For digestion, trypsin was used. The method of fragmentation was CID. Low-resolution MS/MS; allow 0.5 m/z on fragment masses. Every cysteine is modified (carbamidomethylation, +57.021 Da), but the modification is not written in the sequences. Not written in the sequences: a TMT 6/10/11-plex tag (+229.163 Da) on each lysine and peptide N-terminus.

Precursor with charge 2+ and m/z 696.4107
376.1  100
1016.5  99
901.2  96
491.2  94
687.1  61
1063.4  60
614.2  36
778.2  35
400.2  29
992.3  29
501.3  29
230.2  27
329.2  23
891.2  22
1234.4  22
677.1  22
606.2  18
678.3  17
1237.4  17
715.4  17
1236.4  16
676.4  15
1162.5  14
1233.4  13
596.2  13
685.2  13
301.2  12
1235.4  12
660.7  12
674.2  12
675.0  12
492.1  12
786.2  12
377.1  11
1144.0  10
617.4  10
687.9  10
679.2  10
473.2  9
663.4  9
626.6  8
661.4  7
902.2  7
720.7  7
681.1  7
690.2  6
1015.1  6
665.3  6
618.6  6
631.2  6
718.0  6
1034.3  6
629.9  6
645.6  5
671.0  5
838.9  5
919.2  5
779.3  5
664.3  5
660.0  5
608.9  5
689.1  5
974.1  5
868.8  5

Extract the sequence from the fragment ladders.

The precursor ion (m/z 696.4107, charge 2+) has a neutral mass of 1390.807 Da.

From a start of water plus a proton (19.018), the y ions read from the C-terminal end:
y1 376.1: +357.1 = K(+229.16)
y2 491.2: +115.1 = D
y3 606.2: +115.0 = D
y4 677.1: +70.9 = A
y5 778.2: +101.1 = T
y6 891.2: +113.0 = L/I
y7 992.3: +101.1 = T
y8 1063.4: +71.1 = A
Subtract the last y ion from the whole peptide (MH+): 328.4 = V with the terminal +229.16

b ladder as read from the N-terminus, with a proton (1.007) as the base:
b1 329.2: +328.2 = V with the terminal +229.16
b2 400.2: +71.0 = A
b3 501.3: +101.1 = T
b4 614.2: +112.9 = L/I
b5 715.4: +101.2 = T
b6 786.2: +70.8 = A
b7 901.2: +115.0 = D
b8 1016.5: +115.3 = D
What is left from the last b ion to MH+ less water: 357.3 = K(+229.16)

The assignment is VATLTADDK, and calculation gives its mass as 1390.807 Da. The masses do not tell L from I, so that choice is not read from the ladders.

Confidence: confident
Assignments: 301.2 a1 | 329.2 b1 | 376.1 y1 | 377.1 y1 13C | 400.2 b2 | 473.2 a3 | 491.2 y2 | 492.1 y2 13C | 501.3 b3 | 596.2 b4-H2O | 606.2 y3 | 614.2 b4 | 677.1 y4 | 687.1 precursor-H2O 2+ | 715.4 b5 | 778.2 y5 | 779.3 y5 13C | 786.2 b6 | 891.2 y6 | 901.2 b7 | 902.2 b7 13C | 992.3 y7 | 1016.5 b8 | 1063.4 y8